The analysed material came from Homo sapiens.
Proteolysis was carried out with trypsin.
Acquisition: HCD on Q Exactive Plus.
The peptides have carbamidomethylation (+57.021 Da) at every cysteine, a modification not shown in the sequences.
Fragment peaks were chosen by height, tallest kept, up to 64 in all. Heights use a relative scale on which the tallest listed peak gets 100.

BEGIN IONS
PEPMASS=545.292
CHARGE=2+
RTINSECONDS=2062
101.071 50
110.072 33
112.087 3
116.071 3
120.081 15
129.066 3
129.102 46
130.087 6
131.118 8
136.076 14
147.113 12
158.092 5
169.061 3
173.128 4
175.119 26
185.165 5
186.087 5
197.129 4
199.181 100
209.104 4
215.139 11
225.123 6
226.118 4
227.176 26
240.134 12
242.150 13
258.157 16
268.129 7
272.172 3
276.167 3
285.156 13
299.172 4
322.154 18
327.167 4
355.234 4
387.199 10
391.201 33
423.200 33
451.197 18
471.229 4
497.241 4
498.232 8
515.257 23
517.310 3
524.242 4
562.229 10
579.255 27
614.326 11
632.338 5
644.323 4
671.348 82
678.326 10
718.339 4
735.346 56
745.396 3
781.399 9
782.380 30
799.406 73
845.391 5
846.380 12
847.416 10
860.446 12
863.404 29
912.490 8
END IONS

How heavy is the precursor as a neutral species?
1088.569 Da. Working: subtract the proton mass 1.00728 from the m/z, then multiply by 2.

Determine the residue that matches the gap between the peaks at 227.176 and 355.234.
It works out to 128.058, which fits glutamine (Q) (residue mass 128.059).

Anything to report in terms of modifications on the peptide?
Yes. Mods: oxidation on M8.

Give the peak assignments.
{"175.119": "y1", "322.154": "y2", "451.197": "y3", "579.255": "y4", "678.326": "y5", "735.346": "y6", "863.404": "y7", "227.176": "b2", "355.234": "b3", "158.092": "y1-NH3", "258.157": "y2-CH4SO", "387.199": "y3-CH4SO", "515.257": "y4-CH4SO", "562.229": "y4-NH3", "614.326": "y5-CH4SO", "671.348": "y6-CH4SO", "799.406": "y7-CH4SO", "845.391": "y7-H2O", "846.380": "y7-NH3", "423.200": "y7-H2O^2+", "912.490": "y8-CH4SO", "199.181": "a2", "285.156": "internal QGV", "299.172": "internal LQG", "101.071": "imm(Q)", "112.087": "imm(R-NH3)"}

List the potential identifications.
LLQGVQEM[Oxidation]R
How sure: very high, 99%

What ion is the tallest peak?
The identity of the m/z 199.181 peak is a2: the first 2 residues (LL), charge 1+, minus CO.

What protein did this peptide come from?
Pleckstrin homology-like domain family B member 3 (PHLDB3, Q6NSJ2), residues 215 to 223.